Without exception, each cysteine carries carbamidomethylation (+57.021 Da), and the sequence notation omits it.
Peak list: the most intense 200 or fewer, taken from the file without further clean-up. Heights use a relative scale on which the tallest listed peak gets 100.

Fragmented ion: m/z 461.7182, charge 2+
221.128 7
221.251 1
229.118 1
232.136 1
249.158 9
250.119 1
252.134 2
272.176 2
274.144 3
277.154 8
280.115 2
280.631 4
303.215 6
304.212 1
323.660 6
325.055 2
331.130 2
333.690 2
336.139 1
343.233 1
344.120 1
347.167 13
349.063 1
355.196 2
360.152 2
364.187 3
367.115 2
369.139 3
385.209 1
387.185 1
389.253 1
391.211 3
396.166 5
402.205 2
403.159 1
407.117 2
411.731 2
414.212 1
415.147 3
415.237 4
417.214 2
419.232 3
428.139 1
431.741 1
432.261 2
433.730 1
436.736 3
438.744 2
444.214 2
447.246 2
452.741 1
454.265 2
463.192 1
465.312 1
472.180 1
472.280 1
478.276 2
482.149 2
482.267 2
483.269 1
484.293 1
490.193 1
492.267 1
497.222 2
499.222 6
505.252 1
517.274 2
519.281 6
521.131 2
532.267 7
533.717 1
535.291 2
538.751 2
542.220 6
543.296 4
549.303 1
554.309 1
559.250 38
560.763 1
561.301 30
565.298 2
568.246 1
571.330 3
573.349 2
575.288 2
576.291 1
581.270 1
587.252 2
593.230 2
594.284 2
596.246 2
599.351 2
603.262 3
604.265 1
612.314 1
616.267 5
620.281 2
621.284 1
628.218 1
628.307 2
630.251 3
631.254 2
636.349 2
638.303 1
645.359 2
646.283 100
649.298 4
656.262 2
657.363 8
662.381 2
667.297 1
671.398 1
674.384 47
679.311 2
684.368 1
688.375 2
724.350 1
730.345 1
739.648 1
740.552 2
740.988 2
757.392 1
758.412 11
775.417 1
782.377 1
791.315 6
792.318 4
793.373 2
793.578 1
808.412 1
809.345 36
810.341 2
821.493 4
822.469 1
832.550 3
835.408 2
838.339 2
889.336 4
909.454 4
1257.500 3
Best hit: IYSPDDGR
Conf.: 98%
Chemical formula: C39H59N11O15
Theoretical neutral mass: 921.4192 Da
Precursor mass error: +2.9 ppm
Cleavages seen: 4 of 7
Organism: Flavobacterium johnsoniae
Neutral mass: 921.422 Da
Residues the ladder does not order: P4-D5, D6-R8
Peak assignments: 249.158 -> a2+, 277.154 -> b2+, 347.167 -> y3+, 364.187 -> b3+, 396.166 -> y7-H2O++, 415.147 -> internal SPDD, 542.220 -> y5-NH3+, 559.250 -> y5+, 646.283 -> y6+, 809.345 -> y7+, 810.341 -> y7+ M+1

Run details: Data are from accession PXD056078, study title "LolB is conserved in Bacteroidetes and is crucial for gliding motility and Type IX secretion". The analysed material came from Flavobacterium johnsoniae. enzyme=trypsin. Measurements were performed with timsTOF Pro as the instrument.